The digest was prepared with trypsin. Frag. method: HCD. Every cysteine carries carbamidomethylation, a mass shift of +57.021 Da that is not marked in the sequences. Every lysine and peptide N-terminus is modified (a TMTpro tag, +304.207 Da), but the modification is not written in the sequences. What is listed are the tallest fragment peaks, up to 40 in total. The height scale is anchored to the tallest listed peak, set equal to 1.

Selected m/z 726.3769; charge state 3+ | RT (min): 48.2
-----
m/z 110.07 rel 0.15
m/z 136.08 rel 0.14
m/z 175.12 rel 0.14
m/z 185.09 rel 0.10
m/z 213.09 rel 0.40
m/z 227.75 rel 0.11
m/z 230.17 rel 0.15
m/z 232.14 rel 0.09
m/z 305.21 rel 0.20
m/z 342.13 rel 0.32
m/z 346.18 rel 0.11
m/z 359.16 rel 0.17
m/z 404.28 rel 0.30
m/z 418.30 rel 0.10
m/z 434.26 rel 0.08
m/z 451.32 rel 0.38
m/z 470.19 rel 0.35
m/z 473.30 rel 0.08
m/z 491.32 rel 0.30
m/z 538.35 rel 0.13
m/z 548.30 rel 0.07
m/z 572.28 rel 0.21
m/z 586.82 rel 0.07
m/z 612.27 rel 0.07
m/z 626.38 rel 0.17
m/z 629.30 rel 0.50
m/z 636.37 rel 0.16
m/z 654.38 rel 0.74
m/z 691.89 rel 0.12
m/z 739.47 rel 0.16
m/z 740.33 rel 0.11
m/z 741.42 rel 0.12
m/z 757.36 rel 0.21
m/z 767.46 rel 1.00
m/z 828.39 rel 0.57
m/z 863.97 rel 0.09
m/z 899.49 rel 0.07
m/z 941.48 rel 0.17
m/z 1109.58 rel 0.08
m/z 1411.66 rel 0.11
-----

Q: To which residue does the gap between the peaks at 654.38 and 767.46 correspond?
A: Difference 113.08, in line with leucine or isoleucine (L/I) (residue mass 113.08).

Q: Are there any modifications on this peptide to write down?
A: No, none.

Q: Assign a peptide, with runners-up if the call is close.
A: VSYIPDEQIAQGPENGR (99%)

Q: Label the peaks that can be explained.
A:
| m/z | ion |
|---|---|
| 136.08 | imm(Y) |
| 175.12 | y1 |
| 185.09 | internal-PD-CO |
| 213.09 | internal-PD |
| 232.14 | y2 |
| 305.21 | intact tag |
| 342.13 | internal-PDE |
| 346.18 | y3 |
| 404.28 | b1 |
| 470.19 | internal-PDEQ |
| 473.30 | b2-H2O |
| 491.32 | b2 |
| 572.28 | y5 |
| 612.27 | y6-NH3 |
| 626.38 | a3 |
| 629.30 | y6 |
| 636.37 | b3-H2O |
| 654.38 | b3 |
| 739.47 | a4 |
| 740.33 | y7-NH3 |
| 757.36 | y7 |
| 767.46 | b4 |
| 828.39 | y8 |
| 941.48 | y9 |

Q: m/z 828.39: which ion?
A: That peak, m/z 828.39, is y8: the last 8 residues (AQGPENGR), charge 1+.